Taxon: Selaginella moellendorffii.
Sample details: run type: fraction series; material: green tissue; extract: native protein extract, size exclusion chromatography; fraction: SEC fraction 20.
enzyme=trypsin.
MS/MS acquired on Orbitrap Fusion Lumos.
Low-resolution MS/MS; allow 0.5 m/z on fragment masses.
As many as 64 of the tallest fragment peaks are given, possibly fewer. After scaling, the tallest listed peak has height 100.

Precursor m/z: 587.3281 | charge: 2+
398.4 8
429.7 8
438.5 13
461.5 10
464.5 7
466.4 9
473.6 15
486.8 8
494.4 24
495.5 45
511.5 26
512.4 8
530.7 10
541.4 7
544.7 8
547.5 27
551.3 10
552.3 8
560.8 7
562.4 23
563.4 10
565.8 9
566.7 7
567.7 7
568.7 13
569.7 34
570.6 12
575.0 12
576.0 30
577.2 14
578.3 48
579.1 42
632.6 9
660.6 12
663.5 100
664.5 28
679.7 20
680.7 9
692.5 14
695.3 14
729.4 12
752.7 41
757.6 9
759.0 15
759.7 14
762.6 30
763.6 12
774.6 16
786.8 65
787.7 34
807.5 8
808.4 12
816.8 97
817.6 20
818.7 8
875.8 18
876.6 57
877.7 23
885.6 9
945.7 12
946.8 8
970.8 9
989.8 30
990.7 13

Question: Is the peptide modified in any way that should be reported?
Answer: No reportable modification.

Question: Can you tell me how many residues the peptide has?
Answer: It has 11 residues.

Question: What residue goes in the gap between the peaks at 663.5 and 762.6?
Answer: The gap comes to 99.1. The residue that fits is valine (V), residue mass 99.1.

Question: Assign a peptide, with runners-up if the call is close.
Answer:
#1 LALNVTTEQGK	0.99

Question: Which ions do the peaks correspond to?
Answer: [(461.5, "y4"), (495.5, "y9++"), (511.5, "b5"), (512.4, "b5 M+1"), (562.4, "y5"), (563.4, "y5 M+1"), (578.3, "parent-H2O++"), (663.5, "y6"), (664.5, "y6 M+1"), (762.6, "y7"), (763.6, "y7 M+1"), (876.6, "y8"), (877.7, "y8 M+1"), (970.8, "b9"), (989.8, "y9"), (990.7, "y9 M+1")]

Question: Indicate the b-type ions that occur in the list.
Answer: b5 and b9.

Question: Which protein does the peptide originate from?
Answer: methylmalonate-semialdehyde dehydrogenase (CoA acylating) (SELMODRAFT_407088, D8R3V9), residues 138 to 148; it is shared, with other genes numbering 1.